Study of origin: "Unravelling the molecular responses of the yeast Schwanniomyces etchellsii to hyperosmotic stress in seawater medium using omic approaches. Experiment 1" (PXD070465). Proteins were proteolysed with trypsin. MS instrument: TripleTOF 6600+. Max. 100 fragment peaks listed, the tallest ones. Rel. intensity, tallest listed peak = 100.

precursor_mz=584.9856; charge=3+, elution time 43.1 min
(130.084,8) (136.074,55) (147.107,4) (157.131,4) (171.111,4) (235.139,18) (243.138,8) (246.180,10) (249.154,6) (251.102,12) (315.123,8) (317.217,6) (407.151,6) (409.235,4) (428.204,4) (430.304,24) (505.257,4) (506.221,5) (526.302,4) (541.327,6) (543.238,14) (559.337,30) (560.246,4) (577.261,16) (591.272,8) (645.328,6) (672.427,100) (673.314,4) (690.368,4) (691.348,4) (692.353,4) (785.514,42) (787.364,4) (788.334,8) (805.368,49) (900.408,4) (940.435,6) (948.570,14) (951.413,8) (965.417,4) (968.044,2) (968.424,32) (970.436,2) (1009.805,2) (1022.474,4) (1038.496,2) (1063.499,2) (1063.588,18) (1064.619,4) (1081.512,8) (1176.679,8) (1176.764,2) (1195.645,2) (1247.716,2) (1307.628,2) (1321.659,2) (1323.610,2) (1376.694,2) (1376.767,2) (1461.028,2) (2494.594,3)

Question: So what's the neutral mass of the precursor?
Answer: 1751.935 Da = 3 × (m/z − 1.00728).

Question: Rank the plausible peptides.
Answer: VYNEALDYLLELAVK (good, 90%); VYNEAIDYLLELAVK (speculative, 10%)
The I/L forms fit the peaks equally well.

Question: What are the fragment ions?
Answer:
- y2 +VK, 246.180
- y3 +A, 317.217
- y4 +L, 430.304
- y5 +E, 559.337
- y6 +L, 672.427
- y7 +L, 785.514
- y8 +Y, 948.570
- y9 +D, 1063.588
- y10 +L, 1176.679
- y11 +A, 1247.716
- y12 +E, 1376.767
- b4, 506.221
- b5 +A, 577.261
- b7 +LD, 805.368
- b8 +Y, 968.424
- b9 +L, 1081.512
- y1-NH3, 130.084
- y5-H2O, 541.327
- b6-NH3, 673.314
- b7-H2O, 787.364
- b7-NH3, 788.334
- b8-NH3, 951.413
- b9-H2O, 1063.499
- a2, 235.139
- a8, 940.435
- int AV, 171.111
- int YNE, 407.151
- imm(Y), 136.074